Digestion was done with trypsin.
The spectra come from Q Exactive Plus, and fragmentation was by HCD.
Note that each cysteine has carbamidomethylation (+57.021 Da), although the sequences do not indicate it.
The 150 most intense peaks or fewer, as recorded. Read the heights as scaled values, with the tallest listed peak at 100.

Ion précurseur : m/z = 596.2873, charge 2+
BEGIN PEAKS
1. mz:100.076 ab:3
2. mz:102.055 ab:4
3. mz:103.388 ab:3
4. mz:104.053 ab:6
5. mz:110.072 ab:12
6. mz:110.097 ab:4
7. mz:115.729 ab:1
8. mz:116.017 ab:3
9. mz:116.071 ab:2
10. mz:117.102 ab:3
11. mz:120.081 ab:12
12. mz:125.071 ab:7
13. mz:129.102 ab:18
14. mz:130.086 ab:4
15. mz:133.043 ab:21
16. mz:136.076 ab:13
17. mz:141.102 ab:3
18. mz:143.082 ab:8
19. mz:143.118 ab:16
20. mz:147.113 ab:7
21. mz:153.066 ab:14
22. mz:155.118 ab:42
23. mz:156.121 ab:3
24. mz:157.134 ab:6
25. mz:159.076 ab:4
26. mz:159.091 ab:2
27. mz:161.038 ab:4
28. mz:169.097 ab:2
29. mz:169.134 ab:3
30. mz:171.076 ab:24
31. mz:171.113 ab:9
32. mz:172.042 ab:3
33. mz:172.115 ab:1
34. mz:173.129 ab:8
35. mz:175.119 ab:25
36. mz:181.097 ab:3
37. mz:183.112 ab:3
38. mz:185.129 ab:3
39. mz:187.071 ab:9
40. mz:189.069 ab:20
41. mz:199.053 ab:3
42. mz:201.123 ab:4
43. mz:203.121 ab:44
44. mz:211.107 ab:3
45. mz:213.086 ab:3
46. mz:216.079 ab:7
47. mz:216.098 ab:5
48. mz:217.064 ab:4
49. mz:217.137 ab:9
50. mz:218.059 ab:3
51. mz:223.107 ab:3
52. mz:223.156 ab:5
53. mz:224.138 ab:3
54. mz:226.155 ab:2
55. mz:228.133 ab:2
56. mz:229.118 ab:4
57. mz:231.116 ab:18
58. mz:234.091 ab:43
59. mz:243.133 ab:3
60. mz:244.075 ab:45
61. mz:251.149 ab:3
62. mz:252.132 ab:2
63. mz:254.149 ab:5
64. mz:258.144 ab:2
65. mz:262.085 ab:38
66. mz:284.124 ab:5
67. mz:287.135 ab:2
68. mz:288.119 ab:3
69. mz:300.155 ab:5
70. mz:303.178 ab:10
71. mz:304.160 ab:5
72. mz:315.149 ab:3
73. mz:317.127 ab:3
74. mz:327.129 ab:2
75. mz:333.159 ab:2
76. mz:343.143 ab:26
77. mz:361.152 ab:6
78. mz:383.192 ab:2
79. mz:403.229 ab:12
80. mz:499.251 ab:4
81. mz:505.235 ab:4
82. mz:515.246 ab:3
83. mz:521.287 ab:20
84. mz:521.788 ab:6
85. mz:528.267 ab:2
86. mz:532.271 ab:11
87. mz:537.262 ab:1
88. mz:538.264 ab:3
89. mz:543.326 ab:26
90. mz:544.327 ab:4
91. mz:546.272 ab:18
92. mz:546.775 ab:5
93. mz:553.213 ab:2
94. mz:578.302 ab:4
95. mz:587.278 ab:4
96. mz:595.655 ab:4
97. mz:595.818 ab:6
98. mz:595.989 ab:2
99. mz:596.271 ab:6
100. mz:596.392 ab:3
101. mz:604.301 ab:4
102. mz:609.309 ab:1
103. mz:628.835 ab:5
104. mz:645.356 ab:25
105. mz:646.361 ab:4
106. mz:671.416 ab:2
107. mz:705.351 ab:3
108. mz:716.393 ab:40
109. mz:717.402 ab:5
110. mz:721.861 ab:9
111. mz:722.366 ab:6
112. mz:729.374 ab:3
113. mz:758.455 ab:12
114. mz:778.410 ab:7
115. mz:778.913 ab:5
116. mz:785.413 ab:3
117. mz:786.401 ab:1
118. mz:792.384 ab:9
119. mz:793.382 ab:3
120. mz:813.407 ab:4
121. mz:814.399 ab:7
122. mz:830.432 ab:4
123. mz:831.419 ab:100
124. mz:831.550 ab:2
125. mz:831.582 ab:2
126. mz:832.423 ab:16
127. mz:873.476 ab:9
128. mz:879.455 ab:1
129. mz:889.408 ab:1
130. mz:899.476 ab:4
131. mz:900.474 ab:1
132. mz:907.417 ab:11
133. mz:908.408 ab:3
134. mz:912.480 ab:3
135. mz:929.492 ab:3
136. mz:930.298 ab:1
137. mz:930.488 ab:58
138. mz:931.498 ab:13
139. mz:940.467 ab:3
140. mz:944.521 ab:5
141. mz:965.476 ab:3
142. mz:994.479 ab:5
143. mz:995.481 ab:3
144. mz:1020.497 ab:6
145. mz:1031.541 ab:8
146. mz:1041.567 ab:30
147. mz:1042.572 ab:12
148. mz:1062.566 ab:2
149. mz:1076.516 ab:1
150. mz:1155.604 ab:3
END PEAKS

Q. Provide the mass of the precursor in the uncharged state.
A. The neutral mass is 1190.560 Da, from (m/z − 1.00728) × 2.

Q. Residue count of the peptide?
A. Peptide length = 10 residues.

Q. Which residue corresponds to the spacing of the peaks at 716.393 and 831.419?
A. The gap equals 115.026 and corresponds to asparagine (N) with deamidation, which has a residue mass of 115.027.

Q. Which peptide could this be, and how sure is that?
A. CTVN[+0.9840]ALEVER
Conf.: confident

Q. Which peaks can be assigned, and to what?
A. y7 831.419 | y8 930.488 | b2-H2O 244.075 | a2 234.091 | y6 716.393 | b2 262.085 | b3-H2O 343.143 | y5 645.356 | y1 175.119 | a1 133.043 | y7 iso1 832.423 | y8 iso1 931.498 | y3 403.229 | y4 532.271 | int. N[+0.9840]A 187.071 | y9 1031.541 | int. TV-CO 173.129 | y7-NH3 814.399 | b3 361.152 | int. AL-CO 157.134 | int. N[+0.9840]AL 300.155 | y6 iso1 717.402 | y2 304.160 | imm(E) 102.055 | int. N[+0.9840]A-CO 159.076 | y7-H2O 813.407 | p-H2O²⁺ 587.278 | int. TV 201.123 | int. EV 229.118 | y5 iso1 646.361 | int. TV-H2O 183.112 | int. AL 185.129 | int. EV-H2O 211.107 | int. LE 243.133 | y4-NH3 515.246 | y8-H2O 912.480 | a3 333.159 | y2-NH3 287.135

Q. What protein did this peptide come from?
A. Keratin, type I cuticular Ha7 (KRT37, O76014), residues 325 to 334; number of other genes with the same peptide: 1.

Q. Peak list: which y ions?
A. y1, y2, y3, y4, y5, y6, y7, y8 and y9.

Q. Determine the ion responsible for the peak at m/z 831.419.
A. The m/z 831.419 peak is y7, meaning the last 7 residues (NALEVER), charge 1+.